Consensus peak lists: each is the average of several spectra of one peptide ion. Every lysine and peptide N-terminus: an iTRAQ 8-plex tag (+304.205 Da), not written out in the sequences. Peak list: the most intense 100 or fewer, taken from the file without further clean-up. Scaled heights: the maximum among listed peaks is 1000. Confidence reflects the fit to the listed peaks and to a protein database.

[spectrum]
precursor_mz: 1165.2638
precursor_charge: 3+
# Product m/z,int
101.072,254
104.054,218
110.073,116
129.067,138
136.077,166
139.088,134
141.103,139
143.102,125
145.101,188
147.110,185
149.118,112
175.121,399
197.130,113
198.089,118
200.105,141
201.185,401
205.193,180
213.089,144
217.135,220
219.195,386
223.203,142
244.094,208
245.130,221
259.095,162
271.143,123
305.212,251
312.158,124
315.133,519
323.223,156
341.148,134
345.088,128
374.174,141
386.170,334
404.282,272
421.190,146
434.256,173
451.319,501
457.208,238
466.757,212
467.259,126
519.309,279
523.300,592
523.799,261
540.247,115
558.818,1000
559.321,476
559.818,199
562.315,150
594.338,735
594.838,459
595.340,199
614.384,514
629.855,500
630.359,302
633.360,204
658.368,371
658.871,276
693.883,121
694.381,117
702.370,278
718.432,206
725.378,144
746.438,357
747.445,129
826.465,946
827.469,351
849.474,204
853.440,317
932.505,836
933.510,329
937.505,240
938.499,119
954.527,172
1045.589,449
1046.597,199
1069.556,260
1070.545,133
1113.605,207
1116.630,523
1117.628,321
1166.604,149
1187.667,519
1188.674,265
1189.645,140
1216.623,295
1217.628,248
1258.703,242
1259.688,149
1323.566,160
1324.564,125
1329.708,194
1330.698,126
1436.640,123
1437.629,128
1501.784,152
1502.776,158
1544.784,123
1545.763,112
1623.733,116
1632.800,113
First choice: VN[Deamidated]NIGEIAAAGADMFVAGSAIFDQPDYK [very likely]; VNN[Deamidated]IGEIAAAGADMFVAGSAIFDQPDYK [long shot]
These differ only in where the modification sits.
Cleavages seen: 18 of 27
Source protein: Ribulose-phosphate 3-epimerase (rpe, P0AG07)
Taxon: Escherichia coli
Order not fixed by the main ion series: G5-E6, G11-D13, M14-A17, G18-A20, P25-D26
Fragment annotation for the first candidate: 101.07 [immonium Q]; 104.05 [immonium M]; 136.08 [immonium Y]; 200.11 [int(AAG)]; 244.09 [int(GAD)]; 271.14 [int(AAAG)]; 305.21 [intact tag]; 315.13 [int(AGAD)]; 341.15 [int(DQP)]; 404.28 [b1]; 451.32 [y1]; 519.31 [b2]; 614.38 [y2]; 633.36 [b3]; 746.44 [b4]; 747.45 [b4 isotope]; 826.47 [y4]; 827.47 [y4 isotope]; 932.51 [b6]; 933.51 [b6 isotope]; 937.51 [y5-NH3]; 938.50 [y5-NH3 isotope]; 954.53 [y5]; 1045.59 [b7]; 1046.60 [b7 isotope]; 1069.56 [y6]; 1070.55 [y6 isotope]; 1116.63 [b8]; 1117.63 [b8 isotope]; 1187.67 [b9]; 1188.67 [b9 isotope]; 1216.62 [y7]; 1217.63 [y7 isotope]; 1258.70 [b10]; 1259.69 [b10 isotope]; 1329.71 [y8]; 1330.70 [y8 isotope]; 1501.78 [b13]; 1502.78 [b13 isotope]; 1544.78 [y11]; 1545.76 [y27++]

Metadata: Sample from Escherichia coli. The method of fragmentation was HCD.